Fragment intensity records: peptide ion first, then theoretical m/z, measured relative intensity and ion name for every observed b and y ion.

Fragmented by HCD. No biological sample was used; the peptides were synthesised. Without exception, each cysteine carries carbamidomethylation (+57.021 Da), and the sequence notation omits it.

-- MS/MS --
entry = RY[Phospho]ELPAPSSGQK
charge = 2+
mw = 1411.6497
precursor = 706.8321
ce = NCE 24
# mass	Abundance	Annotation
147.11	11	y1
332.19	10	y3
419.22	11	y4
529.18	12	b3
603.31	69	y6
642.26	51	b4
739.32	4	b5
771.40	40	y8
810.35	100	b6
884.48	10	y9
994.44	4	b8
1138.49	5	b10
1266.55	17	b11

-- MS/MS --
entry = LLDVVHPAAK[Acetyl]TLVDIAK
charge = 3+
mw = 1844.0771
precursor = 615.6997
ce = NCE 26
# mass	Abundance	Annotation
147.11	2	y1
218.15	2	y2
227.18	11	b2
342.20	4	b3
446.26	2	y4
584.85	5	y11++
653.38	9	y12++
658.41	2	y6
702.91	6	y13++
752.45	9	y14++
759.46	3	y7
809.96	100	y15++
866.50	24	y16++
1168.69	14	y11

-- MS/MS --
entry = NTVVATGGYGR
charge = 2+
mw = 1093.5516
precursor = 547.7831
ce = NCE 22
# mass	Abundance	Annotation
216.10	41	b2
232.14	2	y2
315.17	46	b3
390.70	1	y8++
395.20	2	y3
414.23	27	b4
440.24	8	y9++
452.23	7	y4
485.27	8	b5
490.76	2	y10++
509.25	27	y5
586.32	6	b6
610.29	33	y6
681.33	72	y7
780.40	100	y8
879.47	36	y9

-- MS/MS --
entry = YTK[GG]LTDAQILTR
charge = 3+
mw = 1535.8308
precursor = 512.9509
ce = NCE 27
# mass	Abundance	Annotation
175.12	17	y1
251.67	6	y4++
265.12	13	b2
276.17	27	y2
389.25	100	y3
418.71	5	b6++
454.23	11	b7++
502.33	96	y4
507.26	11	b3
518.26	9	b8++
620.34	11	b4
630.39	37	y5
636.87	27	y10++
687.39	7	y11++
701.43	14	y6
721.39	8	b5
816.46	9	y7
836.41	18	b6
907.45	17	b7
917.51	15	y8
1035.51	33	b8

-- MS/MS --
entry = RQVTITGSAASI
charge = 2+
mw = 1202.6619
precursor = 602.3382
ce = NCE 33
# mass	Abundance	Annotation
132.10	33	y1
219.13	100	y2
285.17	2	b2
290.17	6	y3
350.21	22	b6++
361.21	3	y4
378.72	4	b7++
384.24	11	b3
422.24	19	b8++
457.76	7	b9++
485.28	15	b4
493.27	5	b10++
505.26	2	y6
536.79	3	b11++
598.37	64	b5
606.31	1	y7
699.41	31	b6
756.44	31	b7
843.47	57	b8
914.51	92	b9
985.54	93	b10
1072.57	18	b11

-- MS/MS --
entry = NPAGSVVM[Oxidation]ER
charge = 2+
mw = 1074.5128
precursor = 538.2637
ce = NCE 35
# mass	Abundance	Annotation
175.12	16	y1
212.10	60	b2
283.14	17	b3
304.16	9	y2
325.17	4	y5++
340.16	4	b4
427.19	2	b5
451.20	25	y3
481.24	34	y9++
550.27	61	y4
649.33	35	y5
736.37	22	y6
793.39	100	y7
864.42	44	y8
961.48	2	y9

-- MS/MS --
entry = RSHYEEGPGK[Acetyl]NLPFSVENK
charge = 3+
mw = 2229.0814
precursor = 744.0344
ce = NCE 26
# mass	Abundance	Annotation
147.11	4	y1
261.16	10	y2
337.16	4	b5++
381.20	5	b3
390.20	8	y3
401.68	4	b6++
410.71	16	y7++
430.19	9	b7++
478.71	3	b8++
489.27	4	y4
507.23	2	b9++
544.26	6	b4
576.30	11	y5
592.28	29	b10++
609.33	3	y10++
649.30	83	b11++
673.31	9	b5
686.37	21	y12++
705.84	67	b12++
714.88	6	y13++
723.37	8	y6
754.37	3	b13++
779.40	3	y14++
802.35	15	b6
820.42	100	y7
827.90	4	b14++
859.37	20	b7
871.42	3	b15++
920.95	2	b16++
933.50	13	y8
985.47	4	b17++
1013.44	7	b9
1047.55	21	y9
1183.55	5	b10
1274.67	3	y11
1297.59	5	b11
1410.68	7	b12

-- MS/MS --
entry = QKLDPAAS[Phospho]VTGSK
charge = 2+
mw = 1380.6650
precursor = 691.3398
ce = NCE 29
# mass	Abundance	Annotation
147.11	15	y1
234.14	6	y2
257.16	6	b2
291.17	12	y3
370.24	22	b3
392.21	16	y4
485.27	23	b4
491.28	6	y5
658.28	9	y6
729.32	4	y7
897.41	100	y9
1012.43	16	y10
1125.52	22	y11

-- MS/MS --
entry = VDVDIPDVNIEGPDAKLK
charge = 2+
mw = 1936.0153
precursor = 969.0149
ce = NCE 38
# mass	Abundance	Annotation
147.11	4	y1
215.10	100	b2
260.20	9	y2
314.17	19	b3
388.29	9	y3
429.20	76	b4
459.33	20	y4
542.28	3	b5
671.41	17	y6
698.38	4	y13++
728.43	44	y7
857.47	22	y8
970.56	8	y9
1084.60	15	y10
1183.67	12	y11
1298.70	6	y12
1395.75	45	y13

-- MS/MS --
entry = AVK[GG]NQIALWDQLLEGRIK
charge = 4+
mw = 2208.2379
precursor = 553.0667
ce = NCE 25
# mass	Abundance	Annotation
171.11	4	b2
328.18	8	b5++
384.72	5	b6++
413.25	1	b3
419.90	1	y10+++
420.24	4	b7++
457.60	2	y11+++
473.32	2	y4
478.80	2	y8++
527.29	1	b4
536.31	6	y9++
602.36	3	y5
629.35	30	y10++
655.35	24	b5
680.38	9	y16+++
685.89	37	y11++
713.41	2	y17+++
715.45	4	y6
721.41	100	y12++
768.44	3	b6
777.95	8	y13++
828.53	1	y7
839.47	3	b7
1071.62	1	y9

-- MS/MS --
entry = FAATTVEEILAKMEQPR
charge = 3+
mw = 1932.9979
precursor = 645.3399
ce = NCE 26
# mass	Abundance	Annotation
219.11	37	b2
272.17	2	y2
290.15	10	b3
391.20	4	b4
400.23	2	y3
607.83	2	y10++
660.31	5	y5
672.35	12	y11++
721.89	15	y12++
772.41	33	y13++
788.41	3	y6
822.93	40	y14++
858.45	100	y15++
859.45	38	y7
893.97	23	y16++
972.53	3	y8
1085.61	4	y9

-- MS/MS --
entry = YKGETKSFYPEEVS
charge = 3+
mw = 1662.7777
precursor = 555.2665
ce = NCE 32
# mass	Abundance	Annotation
106.05	100	y1
205.12	30	y2
292.17	31	b2
349.19	2	b3
471.24	3	b8++
478.23	8	b4
543.26	1	y9++
552.77	34	b9++
560.26	3	y5
579.28	7	b5
601.30	15	b10++
665.82	44	b11++
707.37	9	b6
730.34	57	b12++
779.87	4	b13++
794.40	2	b7
941.47	10	b8
1104.54	38	b9
1330.63	2	b11
1459.67	3	b12

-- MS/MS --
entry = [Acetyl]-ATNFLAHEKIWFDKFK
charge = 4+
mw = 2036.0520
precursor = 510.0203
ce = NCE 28
# mass	Abundance	Annotation
147.11	11	y1
215.10	7	b2
294.18	11	y2
329.15	3	b3
422.28	17	y3
435.73	7	y6++
459.92	11	y10+++
483.59	14	y11+++
492.27	5	y7++
521.29	13	y12+++
537.30	14	y4
556.32	4	y8++
570.31	61	y13+++
608.33	44	y14+++
620.84	11	y9++
630.99	13	b15+++
642.01	100	y15+++
684.37	35	y5
689.37	28	y10++
724.89	51	y11++
781.43	45	y12++
854.96	54	y13++
870.45	23	y6
872.45	4	b14++
911.99	9	y14++
983.53	9	y7

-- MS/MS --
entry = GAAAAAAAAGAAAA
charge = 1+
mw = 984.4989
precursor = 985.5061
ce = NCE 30
# mass	Abundance	Annotation
200.10	6	b3
271.14	22	b4
342.18	48	b5
413.21	81	b6
484.25	98	b7
502.26	3	y7
555.29	100	b8
626.33	67	b9
683.35	28	b10
754.38	34	b11
825.42	13	b12